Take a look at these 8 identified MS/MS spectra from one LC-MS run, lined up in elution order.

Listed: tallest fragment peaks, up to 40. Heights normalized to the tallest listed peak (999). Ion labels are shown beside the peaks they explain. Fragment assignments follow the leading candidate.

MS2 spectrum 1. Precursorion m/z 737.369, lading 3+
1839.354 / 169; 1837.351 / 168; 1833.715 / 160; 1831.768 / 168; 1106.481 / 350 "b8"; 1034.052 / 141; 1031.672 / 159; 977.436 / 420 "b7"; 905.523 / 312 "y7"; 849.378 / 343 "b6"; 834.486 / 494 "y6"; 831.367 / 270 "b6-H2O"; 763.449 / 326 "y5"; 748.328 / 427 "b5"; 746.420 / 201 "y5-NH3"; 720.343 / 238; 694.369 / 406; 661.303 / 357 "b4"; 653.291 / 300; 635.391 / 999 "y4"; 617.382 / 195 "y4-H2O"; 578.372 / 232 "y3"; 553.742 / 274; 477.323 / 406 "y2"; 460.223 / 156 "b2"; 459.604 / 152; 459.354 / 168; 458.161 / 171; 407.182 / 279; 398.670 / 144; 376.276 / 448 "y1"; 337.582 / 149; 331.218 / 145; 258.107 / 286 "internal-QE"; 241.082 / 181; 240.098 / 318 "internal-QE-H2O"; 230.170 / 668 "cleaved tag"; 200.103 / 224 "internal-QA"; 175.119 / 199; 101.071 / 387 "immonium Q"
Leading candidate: [TMT6plex]-DDSNSTQEQAAAQGTTK[TMT6plex] (near certain, 99%)
Monoisotopic mass: 2209.0864 Da; Intensity explained: 67%; Taxon: Mus musculus

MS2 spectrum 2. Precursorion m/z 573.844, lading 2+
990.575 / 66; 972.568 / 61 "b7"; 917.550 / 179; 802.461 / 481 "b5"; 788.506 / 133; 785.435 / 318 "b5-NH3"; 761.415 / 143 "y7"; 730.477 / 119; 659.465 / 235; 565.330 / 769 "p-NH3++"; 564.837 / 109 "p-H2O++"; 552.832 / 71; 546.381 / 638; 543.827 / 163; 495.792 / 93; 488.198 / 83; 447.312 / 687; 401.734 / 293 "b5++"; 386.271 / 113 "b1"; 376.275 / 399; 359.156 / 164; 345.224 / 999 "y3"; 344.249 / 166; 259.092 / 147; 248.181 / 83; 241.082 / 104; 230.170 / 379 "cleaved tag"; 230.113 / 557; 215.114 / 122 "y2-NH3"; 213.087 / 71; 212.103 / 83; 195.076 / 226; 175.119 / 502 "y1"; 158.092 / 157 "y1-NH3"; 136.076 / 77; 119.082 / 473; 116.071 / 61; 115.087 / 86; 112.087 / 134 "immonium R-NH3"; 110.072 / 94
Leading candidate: [TMT6plex]-RLTSDLGR (very likely, 90%)
Monoisotopic mass: 1145.6720 Da; Intensity explained: 47%; Taxon: Mus musculus

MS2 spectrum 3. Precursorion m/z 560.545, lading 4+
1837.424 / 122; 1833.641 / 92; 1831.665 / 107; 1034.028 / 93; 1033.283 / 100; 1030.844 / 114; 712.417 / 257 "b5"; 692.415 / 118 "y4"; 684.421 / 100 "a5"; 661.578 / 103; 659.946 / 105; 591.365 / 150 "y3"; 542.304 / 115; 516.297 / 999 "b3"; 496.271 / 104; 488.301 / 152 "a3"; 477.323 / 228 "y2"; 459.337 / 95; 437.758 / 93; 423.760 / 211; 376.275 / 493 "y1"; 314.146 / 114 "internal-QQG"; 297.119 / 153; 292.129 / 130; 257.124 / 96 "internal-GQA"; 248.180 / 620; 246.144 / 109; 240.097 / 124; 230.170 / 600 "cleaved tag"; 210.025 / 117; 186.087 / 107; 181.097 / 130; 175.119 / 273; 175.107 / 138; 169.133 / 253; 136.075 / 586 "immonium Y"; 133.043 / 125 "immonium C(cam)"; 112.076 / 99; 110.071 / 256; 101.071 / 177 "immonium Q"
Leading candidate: [TMT6plex]-ASQPVYQQGQAC[Carbamidomethyl]TNTK[TMT6plex] (very likely, 90%)
Monoisotopic mass: 2238.1469 Da; Intensity explained: 51%; Taxon: Mus musculus

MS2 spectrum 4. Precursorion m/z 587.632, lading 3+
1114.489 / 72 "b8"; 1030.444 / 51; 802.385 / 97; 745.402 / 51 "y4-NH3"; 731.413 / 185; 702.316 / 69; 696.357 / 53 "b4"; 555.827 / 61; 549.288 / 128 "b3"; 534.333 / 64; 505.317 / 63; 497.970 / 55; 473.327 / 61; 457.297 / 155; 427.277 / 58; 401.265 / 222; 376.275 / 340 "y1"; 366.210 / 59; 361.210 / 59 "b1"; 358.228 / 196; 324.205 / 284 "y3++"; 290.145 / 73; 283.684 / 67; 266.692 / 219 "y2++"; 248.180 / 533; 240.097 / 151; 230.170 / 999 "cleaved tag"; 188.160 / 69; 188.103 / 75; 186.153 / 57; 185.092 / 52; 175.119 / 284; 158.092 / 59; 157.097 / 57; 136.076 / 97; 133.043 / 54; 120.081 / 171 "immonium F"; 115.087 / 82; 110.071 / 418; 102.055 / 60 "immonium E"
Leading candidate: [TMT6plex]-MSTFSSEDDRK[TMT6plex] (near certain, 99%)
Monoisotopic mass: 1759.8816 Da; Intensity explained: 41%; Taxon: Mus musculus

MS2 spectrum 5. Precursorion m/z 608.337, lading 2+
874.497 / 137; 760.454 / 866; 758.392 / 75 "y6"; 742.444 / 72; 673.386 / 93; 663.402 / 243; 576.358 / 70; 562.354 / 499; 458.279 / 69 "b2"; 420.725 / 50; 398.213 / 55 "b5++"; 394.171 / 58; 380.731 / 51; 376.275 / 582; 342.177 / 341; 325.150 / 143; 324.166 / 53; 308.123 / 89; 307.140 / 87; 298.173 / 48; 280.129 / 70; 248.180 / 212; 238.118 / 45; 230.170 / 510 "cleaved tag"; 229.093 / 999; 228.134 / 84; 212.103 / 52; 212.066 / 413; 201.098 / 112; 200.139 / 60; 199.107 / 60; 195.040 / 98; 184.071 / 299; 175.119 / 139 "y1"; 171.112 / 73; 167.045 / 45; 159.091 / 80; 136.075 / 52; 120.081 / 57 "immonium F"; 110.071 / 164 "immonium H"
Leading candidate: [TMT6plex]-LDHAEVFR (very likely, 90%)
Monoisotopic mass: 1214.6611 Da; Intensity explained: 15%; Taxon: Mus musculus

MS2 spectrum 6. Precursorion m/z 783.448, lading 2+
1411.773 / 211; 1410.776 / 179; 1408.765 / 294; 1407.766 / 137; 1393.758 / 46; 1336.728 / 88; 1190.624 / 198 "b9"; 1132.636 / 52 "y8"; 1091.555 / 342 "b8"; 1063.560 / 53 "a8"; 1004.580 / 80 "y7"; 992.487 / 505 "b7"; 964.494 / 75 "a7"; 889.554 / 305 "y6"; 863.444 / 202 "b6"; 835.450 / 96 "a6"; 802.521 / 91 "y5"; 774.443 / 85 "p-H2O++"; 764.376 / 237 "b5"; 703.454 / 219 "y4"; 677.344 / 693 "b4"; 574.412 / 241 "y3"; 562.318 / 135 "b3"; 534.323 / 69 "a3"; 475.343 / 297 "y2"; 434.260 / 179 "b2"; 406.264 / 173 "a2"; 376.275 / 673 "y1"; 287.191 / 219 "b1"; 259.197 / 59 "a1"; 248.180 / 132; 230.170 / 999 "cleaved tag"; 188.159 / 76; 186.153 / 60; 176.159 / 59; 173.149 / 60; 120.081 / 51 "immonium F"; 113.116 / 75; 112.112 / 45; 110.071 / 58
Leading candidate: [TMT6plex]-GFQDSVEVVK[TMT6plex] (near certain, 99%)
Monoisotopic mass: 1564.8867 Da; Intensity explained: 81%

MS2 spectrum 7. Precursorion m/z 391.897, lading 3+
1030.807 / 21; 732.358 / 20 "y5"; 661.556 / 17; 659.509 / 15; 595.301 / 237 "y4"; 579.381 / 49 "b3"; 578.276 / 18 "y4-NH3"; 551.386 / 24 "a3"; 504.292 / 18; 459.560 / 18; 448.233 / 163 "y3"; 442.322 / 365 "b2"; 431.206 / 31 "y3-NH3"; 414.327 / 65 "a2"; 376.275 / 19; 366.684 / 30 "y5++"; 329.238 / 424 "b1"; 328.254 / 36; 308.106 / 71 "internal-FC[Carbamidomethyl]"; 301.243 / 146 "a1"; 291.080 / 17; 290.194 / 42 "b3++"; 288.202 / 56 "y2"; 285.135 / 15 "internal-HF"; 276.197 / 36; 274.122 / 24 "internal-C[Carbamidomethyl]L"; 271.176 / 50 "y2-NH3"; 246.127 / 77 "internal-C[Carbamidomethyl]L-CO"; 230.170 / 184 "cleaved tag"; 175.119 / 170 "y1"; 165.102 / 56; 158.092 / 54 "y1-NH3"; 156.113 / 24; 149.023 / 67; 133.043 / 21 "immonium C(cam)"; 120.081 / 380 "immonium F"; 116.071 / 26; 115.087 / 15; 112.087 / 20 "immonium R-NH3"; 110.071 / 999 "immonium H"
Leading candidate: [TMT6plex]-VLHFC[Carbamidomethyl]LR (near certain, 99%)
Monoisotopic mass: 1172.6691 Da; Intensity explained: 91%; Taxon: Mus musculus

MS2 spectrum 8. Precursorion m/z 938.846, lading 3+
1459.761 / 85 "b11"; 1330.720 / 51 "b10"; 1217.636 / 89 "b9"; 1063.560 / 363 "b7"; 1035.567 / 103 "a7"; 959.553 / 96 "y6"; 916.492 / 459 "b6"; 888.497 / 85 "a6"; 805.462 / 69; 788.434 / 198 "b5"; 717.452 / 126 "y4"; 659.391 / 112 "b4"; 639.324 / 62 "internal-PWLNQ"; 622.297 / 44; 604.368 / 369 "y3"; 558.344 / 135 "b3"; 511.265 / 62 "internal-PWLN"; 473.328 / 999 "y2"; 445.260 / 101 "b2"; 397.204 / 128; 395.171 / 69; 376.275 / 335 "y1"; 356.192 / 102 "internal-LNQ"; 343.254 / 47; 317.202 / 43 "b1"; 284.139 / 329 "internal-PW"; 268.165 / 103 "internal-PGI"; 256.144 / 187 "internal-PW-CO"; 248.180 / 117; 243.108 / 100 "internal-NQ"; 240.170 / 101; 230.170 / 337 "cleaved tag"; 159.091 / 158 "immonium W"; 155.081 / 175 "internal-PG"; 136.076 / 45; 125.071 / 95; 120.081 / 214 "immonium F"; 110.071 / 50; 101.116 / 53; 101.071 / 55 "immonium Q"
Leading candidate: [TMT6plex]-SQLTEQFPGIEPWLNQIMPK[TMT6plex] (near certain, 99%)
Monoisotopic mass: 2813.5192 Da; Intensity explained: 87%; Taxon: Mus musculus

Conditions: The sample derives from Mus musculus. Conditions of this sample: material: primary lung fibroblasts; tmt channels: control, hypoosmotic, hyperosmotic, low temperature, high temperature (duplicates) mixed in one run. Proteolytic enzyme: trypsin. For these measurements the instrument was Q Exactive and fragmentation was done by HCD.